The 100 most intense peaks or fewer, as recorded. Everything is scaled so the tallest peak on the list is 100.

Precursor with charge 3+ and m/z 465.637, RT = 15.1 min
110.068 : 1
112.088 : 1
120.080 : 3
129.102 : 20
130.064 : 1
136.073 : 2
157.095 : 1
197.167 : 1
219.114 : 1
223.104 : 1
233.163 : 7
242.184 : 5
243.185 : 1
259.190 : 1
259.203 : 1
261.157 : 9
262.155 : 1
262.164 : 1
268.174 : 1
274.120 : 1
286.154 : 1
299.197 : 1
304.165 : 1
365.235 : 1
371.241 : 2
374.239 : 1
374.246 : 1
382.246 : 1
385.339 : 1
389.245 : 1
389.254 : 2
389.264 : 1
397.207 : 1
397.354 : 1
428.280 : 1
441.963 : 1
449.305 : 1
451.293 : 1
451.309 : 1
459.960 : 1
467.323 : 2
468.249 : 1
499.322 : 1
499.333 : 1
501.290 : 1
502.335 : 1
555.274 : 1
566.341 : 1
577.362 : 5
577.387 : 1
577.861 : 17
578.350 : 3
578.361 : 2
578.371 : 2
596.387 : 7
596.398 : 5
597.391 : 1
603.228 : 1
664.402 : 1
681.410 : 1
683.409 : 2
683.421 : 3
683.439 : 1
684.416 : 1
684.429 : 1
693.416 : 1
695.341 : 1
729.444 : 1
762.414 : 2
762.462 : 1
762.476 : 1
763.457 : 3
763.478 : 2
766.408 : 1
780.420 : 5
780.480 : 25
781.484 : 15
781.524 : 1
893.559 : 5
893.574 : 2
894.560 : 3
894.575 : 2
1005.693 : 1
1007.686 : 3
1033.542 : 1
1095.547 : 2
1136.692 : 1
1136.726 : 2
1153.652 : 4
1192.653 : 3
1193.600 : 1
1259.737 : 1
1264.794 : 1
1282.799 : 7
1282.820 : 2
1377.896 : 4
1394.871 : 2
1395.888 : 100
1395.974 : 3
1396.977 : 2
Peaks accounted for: imm. R-NH3 (112.088), imm. F (120.080), b2 (242.184), b2 iso1 (243.185), y3 (371.241), internal FII (374.246), b3 (389.254), parent-NH3+++ (459.960), y4 (499.333), b4 (502.335), internal PSPKR (566.341), y10++ (577.362), y5 (596.387), y5 iso1 (597.391), y6 (683.421), y6 iso1 (684.416), y6 iso1 (684.429), y7-H2O (762.462), y7-NH3 (763.457), y7 (780.480), y7 iso1 (781.484), y8 (893.559), y8 iso1 (894.560), y8 iso1 (894.575), y10-NH3 (1136.692), y11-NH3 (1264.794)
Candidate peptides:
  LKFIIPSPKRPV (almost certain)
Modified residues: none; Molecular formula: C68H115N17O14; Intensity explained: 26%; Cleavages seen: 8 of 11; Taxon: Homo sapiens

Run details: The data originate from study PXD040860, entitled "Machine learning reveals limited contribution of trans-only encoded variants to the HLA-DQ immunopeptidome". Sample origin: Homo sapiens. Conditions of this sample: run type: fraction series; strain: IHW09061; material: HLA-homozygous B lymphoblastoid cells; medium: RPMI with 15% fetal bovine serum and sodium pyruvate; extract: HLA-DQ-bound peptides (SPVL3 antibody affinity eluate); fraction: RP-HPLC fraction 21. Measurement was carried out with no protease digestion. These spectra were measured on TripleTOF 5600.